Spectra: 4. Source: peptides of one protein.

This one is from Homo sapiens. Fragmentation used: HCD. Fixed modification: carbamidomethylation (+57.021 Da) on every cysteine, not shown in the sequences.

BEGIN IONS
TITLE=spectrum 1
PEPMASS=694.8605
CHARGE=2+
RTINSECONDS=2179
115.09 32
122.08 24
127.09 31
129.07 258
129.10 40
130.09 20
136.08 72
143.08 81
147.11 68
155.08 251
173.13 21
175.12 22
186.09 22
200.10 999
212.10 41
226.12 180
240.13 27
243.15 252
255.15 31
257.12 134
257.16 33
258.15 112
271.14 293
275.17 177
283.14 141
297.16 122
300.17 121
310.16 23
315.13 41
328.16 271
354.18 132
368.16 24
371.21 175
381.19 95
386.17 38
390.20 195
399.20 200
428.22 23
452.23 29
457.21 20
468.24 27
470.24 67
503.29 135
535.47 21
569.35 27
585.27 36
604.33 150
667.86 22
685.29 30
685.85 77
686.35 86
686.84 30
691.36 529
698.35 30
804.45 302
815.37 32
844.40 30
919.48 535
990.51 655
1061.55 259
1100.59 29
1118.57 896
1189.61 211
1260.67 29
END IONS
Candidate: GAAAGAADISTLDQK
Confidence: near certain, 99%
Not ruled out: none
Fragment assignments:
115.09	AA-28 internal
129.07	b2
129.10	y1-18
130.09	y1-17
143.08	AA internal
147.11	y1
200.10	b3
243.15	a4
257.16	y2-18
258.15	y2-17
271.14	b4
275.17	y2
300.17	a5
310.16	b5-18
315.13	GAAD internal
328.16	b5
371.21	a6
381.19	b6-18
390.20	y3
399.20	b6
452.23	b7-18
470.24	b7
503.29	y4
585.27	b8
604.33	y5
685.85	prec-18^2
686.35	prec-18^2 M+1
691.36	y6
698.35	b9
804.45	y7
919.48	y8
990.51	y9
1061.55	y10
1118.57	y11
1189.61	y12

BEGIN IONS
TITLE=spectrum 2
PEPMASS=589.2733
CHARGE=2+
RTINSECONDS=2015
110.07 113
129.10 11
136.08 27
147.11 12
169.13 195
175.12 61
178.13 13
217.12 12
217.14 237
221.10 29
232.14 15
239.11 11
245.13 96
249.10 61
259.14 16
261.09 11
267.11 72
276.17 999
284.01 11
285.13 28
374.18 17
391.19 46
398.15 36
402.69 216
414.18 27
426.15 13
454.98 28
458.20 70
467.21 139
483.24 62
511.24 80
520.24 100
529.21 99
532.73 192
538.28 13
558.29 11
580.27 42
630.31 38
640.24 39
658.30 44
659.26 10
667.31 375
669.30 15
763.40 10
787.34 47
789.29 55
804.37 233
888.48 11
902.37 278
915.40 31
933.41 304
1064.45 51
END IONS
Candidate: LMEHFEDTR
Confidence: near certain, 99%
Not ruled out: none
Fragment assignments:
110.07	Imm-H
175.12	y1
217.14	a2
239.11	EH-28 internal
245.13	b2
249.10	EH-18 internal
259.14	y2-17
261.09	ME internal
267.11	EH internal
276.17	y2
285.13	HF internal
374.18	b3
391.19	y3
398.15	MEH internal
402.69	y6^2
414.18	EHF internal
458.20	y7-18^2
467.21	y7^2
483.24	a4
511.24	b4
520.24	y4
529.21	HFED internal
532.73	y8^2
580.27	prec-18^2
667.31	y5
787.34	b6
804.37	y6
902.37	b7
915.40	y7-18
933.41	y7
1064.45	y8

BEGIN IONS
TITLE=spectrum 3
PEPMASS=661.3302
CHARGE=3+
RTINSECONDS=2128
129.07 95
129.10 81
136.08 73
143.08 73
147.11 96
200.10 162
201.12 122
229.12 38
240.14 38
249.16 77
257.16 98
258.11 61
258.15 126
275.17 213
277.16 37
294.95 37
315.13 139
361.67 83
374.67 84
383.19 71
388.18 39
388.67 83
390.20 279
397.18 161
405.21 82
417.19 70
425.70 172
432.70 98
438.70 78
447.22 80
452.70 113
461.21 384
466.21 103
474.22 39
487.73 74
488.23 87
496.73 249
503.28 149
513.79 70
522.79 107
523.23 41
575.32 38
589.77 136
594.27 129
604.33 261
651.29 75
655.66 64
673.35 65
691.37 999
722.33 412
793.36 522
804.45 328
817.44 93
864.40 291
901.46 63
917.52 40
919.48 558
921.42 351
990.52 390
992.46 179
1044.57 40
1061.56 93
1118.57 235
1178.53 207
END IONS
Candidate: AQHEQGAAAGAADISTLDQK
Confidence: near certain, 99%
Not ruled out: none
Fragment assignments:
129.07	GA internal
129.10	y1-18
143.08	AA internal
147.11	y1
200.10	b2
201.12	IS internal
229.12	DI internal
257.16	y2-18
258.11	EQ internal
258.15	y2-17
275.17	y2
315.13	EQG internal
361.67	b7^2
388.18	b8-18^2
388.67	b8-17^2
390.20	y3
397.18	b8^2
432.70	b9^2
452.70	b10-17^2
461.21	b10^2
466.21	b4
487.73	b11-18^2
488.23	b11-17^2
496.73	b11^2
503.28	y4
523.23	QHEQ internal
589.77	b13^2
594.27	b5
604.33	y5
651.29	b6
673.35	y6-18
691.37	y6
722.33	b7
793.36	b8
804.45	y7
864.40	b9
901.46	y8-18
919.48	y8
921.42	b10
990.52	y9
992.46	b11
1061.56	y10
1118.57	y11
1178.53	b13

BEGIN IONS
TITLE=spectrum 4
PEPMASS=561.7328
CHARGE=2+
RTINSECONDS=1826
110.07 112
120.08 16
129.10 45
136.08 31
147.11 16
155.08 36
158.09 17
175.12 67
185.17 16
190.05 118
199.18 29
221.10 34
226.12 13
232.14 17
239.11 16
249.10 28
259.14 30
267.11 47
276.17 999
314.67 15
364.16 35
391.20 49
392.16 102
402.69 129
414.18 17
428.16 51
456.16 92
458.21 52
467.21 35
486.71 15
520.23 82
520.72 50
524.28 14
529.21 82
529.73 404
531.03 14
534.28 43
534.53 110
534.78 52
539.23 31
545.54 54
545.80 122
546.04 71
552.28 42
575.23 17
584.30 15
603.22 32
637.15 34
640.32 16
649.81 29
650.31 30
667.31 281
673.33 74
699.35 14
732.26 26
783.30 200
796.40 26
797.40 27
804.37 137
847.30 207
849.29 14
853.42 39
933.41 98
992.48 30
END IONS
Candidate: [Acetyl]-M[Oxidation]EHFEDTR
Confidence: near certain, 99%
Not ruled out: none
Fragment assignments:
110.07	Imm-H
120.08	Imm-F
158.09	y1-17
175.12	y1
190.05	b1
239.11	EH-28 internal
249.10	EH-18 internal
259.14	y2-17
267.11	EH internal
276.17	y2
391.20	y3
392.16	b3-64
402.69	y6^2
428.16	a3
456.16	b3
458.21	y7-18^2
467.21	y7^2
520.23	y4
529.21	HFED internal
529.73	prec-64^2
539.23	b4-64
575.23	a4
603.22	b4
667.31	y5
732.26	b5
783.30	b6-64
804.37	y6
847.30	b6
933.41	y7

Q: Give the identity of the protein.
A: HAUS augmin-like complex subunit 7 (HAUS7, Q99871).

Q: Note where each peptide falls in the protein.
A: LMEHFEDTR (150-158), MEHFEDTR (151-158), AQHEQGAAAGAADISTLDQK (238-257), GAAAGAADISTLDQK (243-257).

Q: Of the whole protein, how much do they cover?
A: 29 of 358 residues (8%).